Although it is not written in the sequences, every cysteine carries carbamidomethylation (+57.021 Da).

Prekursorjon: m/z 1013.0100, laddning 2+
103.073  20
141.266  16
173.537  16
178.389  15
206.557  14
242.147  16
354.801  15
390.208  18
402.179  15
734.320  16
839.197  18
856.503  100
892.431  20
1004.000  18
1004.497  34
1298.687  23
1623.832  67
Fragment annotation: 390.21: y_3 +SQR, 856.50: y_8, 1298.69: y_12, 1623.83: y_15 +PEV, 892.43: y_16++ +C, 242.15: b_2 +QI, 402.18: b_3 +C, 1004.00: prec-H2O++, 1004.50: prec-NH3++
Match: QICPEVENAQPGALKSQR (prob. 0.90)
PTMs: only the fixed ones
Formula: C84H141N27O29S
Cleavages seen: 5 of 17
Source protein: Medium-chain acyl-CoA ligase ACSF2, mitochondrial (ACSF2, Q96CM8)
Order not fixed by the main ion series: Q1-I2, P4-V6, E7-Q10, P11-K15, S16-R18

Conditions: Biological source: Homo sapiens. The sample: run type: fraction series; material: kidney cortex biopsy, pooled; fraction: gel slice 12. Proteolytic enzyme: trypsin. Acquisition instrument: Q Exactive HF.